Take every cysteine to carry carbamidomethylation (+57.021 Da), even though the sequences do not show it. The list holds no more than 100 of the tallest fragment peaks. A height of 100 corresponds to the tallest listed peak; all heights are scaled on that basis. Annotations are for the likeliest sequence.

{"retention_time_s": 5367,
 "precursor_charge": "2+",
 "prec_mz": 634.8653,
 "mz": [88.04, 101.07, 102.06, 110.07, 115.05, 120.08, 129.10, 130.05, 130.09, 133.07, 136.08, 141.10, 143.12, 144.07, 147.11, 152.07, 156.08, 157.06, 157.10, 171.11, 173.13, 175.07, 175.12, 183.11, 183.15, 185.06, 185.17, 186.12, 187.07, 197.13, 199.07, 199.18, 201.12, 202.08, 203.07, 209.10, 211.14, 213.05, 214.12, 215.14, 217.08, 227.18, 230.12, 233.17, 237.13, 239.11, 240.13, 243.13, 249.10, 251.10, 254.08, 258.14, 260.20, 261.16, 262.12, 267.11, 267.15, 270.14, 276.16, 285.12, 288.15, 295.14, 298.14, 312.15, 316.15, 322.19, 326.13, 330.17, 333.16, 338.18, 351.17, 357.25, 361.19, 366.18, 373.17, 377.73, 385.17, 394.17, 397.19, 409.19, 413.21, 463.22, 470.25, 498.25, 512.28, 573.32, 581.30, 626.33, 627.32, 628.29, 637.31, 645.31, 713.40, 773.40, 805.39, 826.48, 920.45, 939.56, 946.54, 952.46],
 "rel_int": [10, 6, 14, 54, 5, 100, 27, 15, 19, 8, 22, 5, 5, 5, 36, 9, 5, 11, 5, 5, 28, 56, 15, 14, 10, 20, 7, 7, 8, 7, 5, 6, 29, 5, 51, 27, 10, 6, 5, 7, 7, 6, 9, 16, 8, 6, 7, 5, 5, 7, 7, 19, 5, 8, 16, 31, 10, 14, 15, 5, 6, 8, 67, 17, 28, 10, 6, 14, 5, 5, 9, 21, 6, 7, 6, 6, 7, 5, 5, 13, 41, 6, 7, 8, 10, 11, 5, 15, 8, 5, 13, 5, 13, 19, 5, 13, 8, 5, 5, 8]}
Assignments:
y(1)	147.11
y(2)	260.20
y(3)	357.25
y(6)	713.40
y(7)	826.48
y(8)	939.56
b(2)	201.12
b(3)	330.17
y(1)-H2O	129.10
y(1)-NH3	130.09
b(2)-H2O	183.11
b(3)-H2O	312.15
a(2)	173.13
Q immonium	101.07
E immonium	102.06
Leading candidate: LSELLNNQPLK (confident, 99%)
Mods: none | Molecular formula: C56H97N15O18 | Calculated monoisotopic mass: 1267.7136 Da | Precursor mass error: +1.9 ppm | Matched intensity: 19% | Bonds covered: 7 of 10 | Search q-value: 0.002 | Source protein: UDP-glucuronosyltransferase (ugt-25, P91039) | Position in protein: 446-456 | Organism: Caenorhabditis elegans | Measured neutral mass: 1267.716 Da | Stretches of unproven order: L1-S2, N6-Q8

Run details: Species in the dataset: Caenorhabditis elegans and Homo sapiens. For digestion, trypsin was used. Instrument: Q Exactive HF; fragmentation: HCD.